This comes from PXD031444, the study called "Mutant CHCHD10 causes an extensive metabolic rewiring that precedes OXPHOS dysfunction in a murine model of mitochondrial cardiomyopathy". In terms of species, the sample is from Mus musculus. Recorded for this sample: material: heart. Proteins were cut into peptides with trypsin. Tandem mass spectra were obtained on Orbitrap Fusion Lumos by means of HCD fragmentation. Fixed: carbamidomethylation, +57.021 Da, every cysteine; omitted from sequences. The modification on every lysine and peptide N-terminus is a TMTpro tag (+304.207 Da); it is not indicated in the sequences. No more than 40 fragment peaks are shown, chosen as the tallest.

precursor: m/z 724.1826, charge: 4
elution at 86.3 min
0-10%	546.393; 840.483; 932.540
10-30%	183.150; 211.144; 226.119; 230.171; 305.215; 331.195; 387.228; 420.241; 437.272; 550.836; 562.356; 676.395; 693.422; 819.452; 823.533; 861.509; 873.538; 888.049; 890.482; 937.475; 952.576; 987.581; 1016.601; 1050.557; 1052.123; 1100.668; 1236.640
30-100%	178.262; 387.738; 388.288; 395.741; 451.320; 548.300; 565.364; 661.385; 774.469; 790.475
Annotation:
451.320 → y1 +K
565.364 → y2 +N
693.422 → y3 +Q
790.475 → y4 +P
395.741 → y4++
861.509 → y5 +A
840.483 → y9++
420.241 → b1 +D
548.300 → b2 +Q
661.385 → b3 +L
774.469 → b4 +I
873.538 → b5 +V
987.581 → b6 +N
1100.668 → b7 +L
823.533 → b9++ +LK
888.049 → b10++ +E
952.576 → b11++ +E
1016.601 → b12++ +Q
1052.123 → b13++ +A
676.395 → y3-NH3
387.228 → y4-NH3++
226.119 → internal PQ
546.393 → internal LK
562.356 → internal KE
819.452 → internal KEEQ
305.215 → cleaved tag
Ranking:
1) DQLIVNLLKEEQAPQNK with an M+1 precursor, 90%
Explained intensity: 73%
Bond coverage: 16 of 16
Order not fixed by the main ion series: none